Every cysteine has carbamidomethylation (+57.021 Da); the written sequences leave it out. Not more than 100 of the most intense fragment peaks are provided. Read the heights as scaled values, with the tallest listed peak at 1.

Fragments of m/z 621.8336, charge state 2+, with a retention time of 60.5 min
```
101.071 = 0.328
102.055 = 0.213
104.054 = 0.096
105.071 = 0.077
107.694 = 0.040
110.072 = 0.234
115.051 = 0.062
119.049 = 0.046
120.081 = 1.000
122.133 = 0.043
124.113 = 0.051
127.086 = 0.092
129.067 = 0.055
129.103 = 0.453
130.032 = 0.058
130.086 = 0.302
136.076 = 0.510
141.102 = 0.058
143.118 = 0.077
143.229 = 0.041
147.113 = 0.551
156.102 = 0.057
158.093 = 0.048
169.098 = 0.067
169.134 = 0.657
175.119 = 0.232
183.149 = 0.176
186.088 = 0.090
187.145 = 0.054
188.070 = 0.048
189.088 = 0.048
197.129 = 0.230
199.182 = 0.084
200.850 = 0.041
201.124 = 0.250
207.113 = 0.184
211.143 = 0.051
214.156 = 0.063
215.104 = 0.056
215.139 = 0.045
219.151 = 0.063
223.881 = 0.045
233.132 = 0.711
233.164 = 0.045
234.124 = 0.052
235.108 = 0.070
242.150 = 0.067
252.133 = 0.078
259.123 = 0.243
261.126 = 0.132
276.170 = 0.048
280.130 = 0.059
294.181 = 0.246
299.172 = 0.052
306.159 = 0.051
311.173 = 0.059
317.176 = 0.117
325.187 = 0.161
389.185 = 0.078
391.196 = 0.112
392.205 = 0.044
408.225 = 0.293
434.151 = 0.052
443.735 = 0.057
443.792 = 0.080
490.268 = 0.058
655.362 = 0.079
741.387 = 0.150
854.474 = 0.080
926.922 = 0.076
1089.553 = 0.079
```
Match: M[+15.9949]LQLSFVNFK (confident)
Mods: oxidation on M1; Chemical formula: C58H91N13O15S; Theoretical neutral mass: 1241.6478 Da; Mass error: +3.9 ppm; Bond coverage: 6 of 9; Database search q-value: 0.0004; Precursor neutral mass: 1241.653 Da
Assigned peaks: 147.113 [y1], 294.181 [y2], 408.225 [y3], 741.387 [y6], 854.474 [y7], 261.126 [b2], 389.185 [b3], 129.103 [y1-H2O], 130.086 [y1-NH3], 276.170 [y2-H2O], 391.196 [y3-NH3], 490.268 [y4-NH3], 197.129 [b2-CH4SO], 325.187 [b3-CH4SO], 233.132 [a2], 101.071 [imm(Q)], 104.054 [imm(M)], 120.081 [imm(F)]

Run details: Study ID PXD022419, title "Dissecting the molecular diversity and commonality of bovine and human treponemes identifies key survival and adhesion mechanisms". Conditions of this sample: material: cell pellet. The digest was prepared with trypsin. Instrument used: Q Exactive.